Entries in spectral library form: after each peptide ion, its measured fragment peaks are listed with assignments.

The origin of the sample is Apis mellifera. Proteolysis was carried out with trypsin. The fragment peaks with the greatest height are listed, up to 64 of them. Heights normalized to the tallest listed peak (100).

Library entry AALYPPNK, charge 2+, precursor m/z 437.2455
70.064 | 55 "Imm-P"
84.075 | 29
86.096 | 58 "Imm-L/I"
87.057 | 12 "Imm-N"
87.401 | 6
112.065 | 17
129.100 | 9 "y1-H2O"
136.075 | 40 "Imm-Y"
158.129 | 22
167.122 | 6
191.082 | 18
210.588 | 4
211.142 | 24
254.103 | 7
256.166 | 8 "b3"
257.182 | 11
261.162 | 26 "y2"
309.160 | 13 "PPN internal"
340.199 | 7 "y3-H2O"
358.207 | 27 "y3"
358.569 | 8
406.724 | 8
455.259 | 100 "y4"
456.304 | 15
477.976 | 6
600.316 | 4
618.317 | 7 "y5"
How sure: secure

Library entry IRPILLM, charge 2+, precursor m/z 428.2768
86.098 | 88 "Imm-L/I"
104.058 | 38
110.071 | 18
111.077 | 18
112.082 | 8
121.087 | 18
126.106 | 3
133.034 | 30
141.073 | 9
150.057 | 100 "y1"
151.065 | 13
158.089 | 12
169.137 | 5
171.120 | 5
181.167 | 5
183.153 | 11
185.120 | 4
194.172 | 7
199.178 | 10
200.186 | 9
202.129 | 5
203.129 | 3
210.160 | 10
211.140 | 32 "PI internal"
226.673 | 32
237.140 | 6
239.697 | 3
253.166 | 99 "b2-NH3"
257.137 | 17
263.133 | 5 "y2"
270.188 | 25 "b2"
283.217 | 5
297.207 | 13 "b5++"
302.124 | 5
322.232 | 7
324.224 | 36 "PIL internal"
324.490 | 4
333.237 | 9
339.249 | 4 "a3"
341.159 | 5
351.249 | 6
353.184 | 6
355.180 | 6
367.260 | 6 "b3"
368.245 | 9
384.280 | 10
386.249 | 3
435.312 | 9
452.336 | 48 "a4"
464.327 | 7
479.324 | 13
480.330 | 56 "b4"
505.807 | 5
508.321 | 6
527.268 | 11
548.394 | 10
565.412 | 66 "a5"
592.421 | 11
593.411 | 88 "b5"
678.510 | 48
681.115 | 4
706.502 | 28 "b6"
707.473 | 30
709.169 | 3
How sure: secure

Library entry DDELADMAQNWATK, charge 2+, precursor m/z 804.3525
72.082 | 13
84.069 | 8
86.096 | 23 "Imm-L/I"
88.040 | 6 "a1"
102.054 | 19 "Imm-E"
129.100 | 9 "y1-H2O"
130.082 | 8 "y1-NH3"
147.114 | 12 "y1"
185.074 | 19
197.128 | 4
203.070 | 25 "a2"
213.054 | 5 "b2-H2O"
215.130 | 6
231.064 | 100 "b2"
232.070 | 5 "b2 iso1"
234.126 | 8
243.124 | 10
245.077 | 13 "DE internal"
247.102 | 5
248.158 | 24 "y2"
262.115 | 8
273.099 | 4
300.149 | 5
302.093 | 6
314.146 | 8 "AQN internal"
319.198 | 25 "y3"
325.080 | 4
332.111 | 12 "a3"
340.151 | 4 "DEL-H2O internal"
342.095 | 6 "b3-H2O"
358.155 | 4 "DEL internal"
360.105 | 100 "b3"
372.160 | 6
386.117 | 5
391.162 | 8
395.171 | 4
411.188 | 6
415.176 | 5
427.182 | 8
431.146 | 5
445.179 | 5 "MAQN internal"
455.195 | 7
473.190 | 22 "b4"
499.200 | 5
505.275 | 18 "y4"
511.210 | 4
544.225 | 9 "b5"
560.221 | 4
602.306 | 4 "y5-NH3"
614.236 | 4
619.317 | 24 "y5"
623.229 | 4
631.256 | 5 "a6"
659.242 | 4 "b6"
729.357 | 5 "y6-H2O"
730.350 | 8 "y6-NH3"
747.381 | 19 "y6"
800.297 | 5
818.412 | 27 "y7"
949.450 | 16 "y8"
1064.480 | 34 "y9"
1116.504 | 5
1135.524 | 36 "y10"
1248.605 | 6 "y11"
How sure: secure